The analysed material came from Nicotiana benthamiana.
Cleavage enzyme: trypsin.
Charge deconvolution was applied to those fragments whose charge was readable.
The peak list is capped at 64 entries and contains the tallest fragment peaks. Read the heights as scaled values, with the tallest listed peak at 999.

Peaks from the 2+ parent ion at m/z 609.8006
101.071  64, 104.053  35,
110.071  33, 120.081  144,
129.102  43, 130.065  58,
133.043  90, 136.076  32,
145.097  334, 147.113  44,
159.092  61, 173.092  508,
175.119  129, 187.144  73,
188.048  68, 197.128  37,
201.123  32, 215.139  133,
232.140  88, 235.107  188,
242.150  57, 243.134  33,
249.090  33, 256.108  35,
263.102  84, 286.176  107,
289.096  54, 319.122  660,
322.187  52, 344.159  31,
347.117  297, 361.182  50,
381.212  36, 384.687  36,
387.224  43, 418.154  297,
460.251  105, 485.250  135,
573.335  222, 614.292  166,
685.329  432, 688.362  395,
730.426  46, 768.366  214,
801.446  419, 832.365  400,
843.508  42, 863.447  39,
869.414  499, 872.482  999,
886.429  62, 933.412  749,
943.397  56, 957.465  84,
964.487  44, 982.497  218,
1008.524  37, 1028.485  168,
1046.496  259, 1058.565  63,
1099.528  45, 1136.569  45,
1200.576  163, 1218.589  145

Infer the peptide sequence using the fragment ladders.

The uncharged mass of the precursor at m/z 609.8006 (2+) is 1217.587 Da.

y ladder (C-terminus first), start = water + proton (19.018):
y1 175.119: +156.101 = R
y2 232.140: +57.021 = G
y3 361.182: +129.042 = E
y4 460.251: +99.069 = V
y5 573.335: +113.084 = L/I
y6 688.362: +115.027 = D
y7 801.446: +113.084 = L/I
y8 872.482: +71.036 = A
y9 1058.565: +186.083 = W
The whole peptide (MH+) lies 160.03 above the last y ion, matching C(+57.02)

b series | from N-terminus | start H+ (1.007):
b2 347.117: +346.110 = perhaps C(+57.02) + W (order unknown)
b3 418.154: +71.037 = A

C(cam)WALDIVEGR is the matched peptide, and its calculated mass is 1217.586 Da. The ladders do not distinguish L from I.

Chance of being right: 99%
Fragment assignments:
mz,ion
133.043,a1+
159.092,immonium W
175.119,y1+
232.140,y2+
319.122,a2+
344.159,y3-NH3+
347.117,b2+
361.182,y3+
418.154,b3+
460.251,y4+
573.335,y5+
688.362,y6+
801.446,y7+
872.482,y8+
1058.565,y9+
1218.589,precursor+